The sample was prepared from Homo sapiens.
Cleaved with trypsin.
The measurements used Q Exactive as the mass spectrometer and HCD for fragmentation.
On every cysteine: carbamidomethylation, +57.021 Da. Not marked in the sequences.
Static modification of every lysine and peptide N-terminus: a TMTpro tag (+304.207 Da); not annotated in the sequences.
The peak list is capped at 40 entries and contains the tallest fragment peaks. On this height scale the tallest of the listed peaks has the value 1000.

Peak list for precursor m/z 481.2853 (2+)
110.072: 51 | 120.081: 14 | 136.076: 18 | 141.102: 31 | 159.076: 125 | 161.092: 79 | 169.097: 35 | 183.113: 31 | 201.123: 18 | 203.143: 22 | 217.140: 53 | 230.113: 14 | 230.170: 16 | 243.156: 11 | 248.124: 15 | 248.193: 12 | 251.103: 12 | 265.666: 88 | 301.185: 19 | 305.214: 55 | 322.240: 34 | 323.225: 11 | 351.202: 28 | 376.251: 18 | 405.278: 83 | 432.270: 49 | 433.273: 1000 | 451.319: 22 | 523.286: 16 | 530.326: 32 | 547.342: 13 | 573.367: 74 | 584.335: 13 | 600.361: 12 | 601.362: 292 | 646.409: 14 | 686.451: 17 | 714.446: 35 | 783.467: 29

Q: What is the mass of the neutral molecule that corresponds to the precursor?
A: 960.556 Da, found by subtracting 1.00728 from the m/z and multiplying the difference by 2.

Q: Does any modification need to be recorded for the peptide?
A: No, none to report.

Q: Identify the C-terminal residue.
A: A, that is, alanine.

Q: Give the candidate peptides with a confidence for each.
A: QPALSAA - 0.95

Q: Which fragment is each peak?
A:
b1+	433.273
b3+	601.362
internal SA	159.076
a1+	405.278
y2+	161.092
a3+	573.367
tag ion	305.214
internal PA	169.097
b4+	714.446
b2+	530.326
internal LS-H2O	183.113
internal PA-CO	141.102
b5-H2O+	783.467
internal LS	201.123
a4+	686.451
y3+	248.124
y3-H2O+	230.113
b3-NH3+	584.335

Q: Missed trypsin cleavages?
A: Missed sites: 0.

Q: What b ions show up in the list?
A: b1, b2, b3 and b4.